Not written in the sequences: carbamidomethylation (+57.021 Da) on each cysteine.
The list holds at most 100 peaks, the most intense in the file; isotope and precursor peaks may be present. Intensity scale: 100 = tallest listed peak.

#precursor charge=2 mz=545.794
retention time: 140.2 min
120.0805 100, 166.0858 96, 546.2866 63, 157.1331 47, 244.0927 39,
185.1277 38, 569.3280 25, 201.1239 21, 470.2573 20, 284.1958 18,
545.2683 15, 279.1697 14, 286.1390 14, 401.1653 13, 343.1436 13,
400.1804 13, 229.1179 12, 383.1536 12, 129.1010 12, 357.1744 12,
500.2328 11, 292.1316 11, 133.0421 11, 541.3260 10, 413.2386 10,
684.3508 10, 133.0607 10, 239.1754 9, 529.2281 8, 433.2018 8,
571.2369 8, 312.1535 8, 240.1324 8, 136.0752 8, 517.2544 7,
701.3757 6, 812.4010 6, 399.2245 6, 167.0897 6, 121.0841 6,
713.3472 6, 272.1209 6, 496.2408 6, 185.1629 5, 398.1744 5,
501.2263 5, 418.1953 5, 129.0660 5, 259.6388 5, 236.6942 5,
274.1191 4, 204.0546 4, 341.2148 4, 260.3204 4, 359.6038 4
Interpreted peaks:
166.0858	y1
279.1697	y2
185.1277	b2
284.1958	b3
413.2386	b4
470.2573	b5
569.3280	b6
684.3508	b7
157.1331	a2
201.1239	int. VE-CO
229.1179	int. VE
244.0927	int. DQ
272.1209	int. GVD
286.1390	int. VEG
357.1744	int. DQL
399.2245	int. LVEG
400.1804	int. GVDQ
401.1653	int. EGVD
120.0805	imm(F)
121.0841	imm(F) iso1
167.0897	y1 iso1
Putative peptide: ALVEGVDQLF
ID confidence: 99%
Alternative assignments: none
Modified residues: none | Monoisotopic mass: 1089.5706 Da | Cleavages seen: 8 of 9 | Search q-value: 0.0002 | From protein: Complement C5 (C5, P01031) | Protein positions: 1441-1450 | Measured neutral mass: 1089.573 Da | Termini: one end was not made by the enzyme | Order not fixed by the main ion series: A1-L2

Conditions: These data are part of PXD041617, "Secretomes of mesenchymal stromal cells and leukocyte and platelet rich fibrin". Organism of origin: Homo sapiens. Sample details: material: L-PRF conditioned medium; extract: conditioned medium, 3 kDa ultrafiltration. Digest: trypsin. Acquisition details: instrument LTQ Orbitrap Elite, fragmentation HCD.